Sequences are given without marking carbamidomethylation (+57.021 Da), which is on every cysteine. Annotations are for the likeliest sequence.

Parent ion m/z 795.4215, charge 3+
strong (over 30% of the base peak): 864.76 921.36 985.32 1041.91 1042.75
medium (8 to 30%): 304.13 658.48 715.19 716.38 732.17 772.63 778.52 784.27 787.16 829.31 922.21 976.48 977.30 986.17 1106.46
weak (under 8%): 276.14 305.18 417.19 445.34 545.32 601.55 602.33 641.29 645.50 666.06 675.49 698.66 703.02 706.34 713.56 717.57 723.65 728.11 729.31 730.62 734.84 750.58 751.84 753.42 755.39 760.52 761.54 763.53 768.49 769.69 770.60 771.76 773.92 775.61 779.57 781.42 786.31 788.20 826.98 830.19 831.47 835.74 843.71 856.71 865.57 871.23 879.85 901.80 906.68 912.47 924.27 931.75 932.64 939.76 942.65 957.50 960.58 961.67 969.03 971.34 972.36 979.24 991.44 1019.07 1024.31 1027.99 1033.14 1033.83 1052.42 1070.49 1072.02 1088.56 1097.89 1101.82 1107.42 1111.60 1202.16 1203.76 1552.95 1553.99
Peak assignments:
445.34: y4
645.50: y6
658.48: y12^2
715.19: y13^2
716.38: y7
717.57: y7 isotope
732.17: y20-H2O^3 or y20-NH3^3
772.63: y14^2
829.31: y15^2
831.47: y8
864.76: y16^2
921.36: y17^2
960.58: y9
961.67: y9 isotope
976.48: y18-NH3^2 or y18-H2O^2
985.32: y18^2
1041.91: y19^2
1088.56: y10
1106.46: y20^2
Sequence: [Acetyl]-MELQLAIDLLNKEDAAELANK 99%
Modified residues: acetylation on the N-terminus
Matched intensity: 47%
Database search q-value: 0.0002
Species: Staphylococcus aureus
Measured neutral mass: 2383.243 Da
Order not shown by the fragments: L10-N11, A16-E17, L18-K21

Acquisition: The sample was taken from Staphylococcus aureus subsp. aureus str. Newman. Sample conditions: strain: Newman; material: cells; medium: chemically defined medium without methionine; treatment: methionine addition after methionine deprivation; dose: 10 mM methionine; time: 60 min after methionine addition; method: Orbitrap Elite, label-free. The digestion used trypsin. The data were collected using CID fragmentation. Low-resolution MS/MS; allow 0.5 m/z on fragment masses.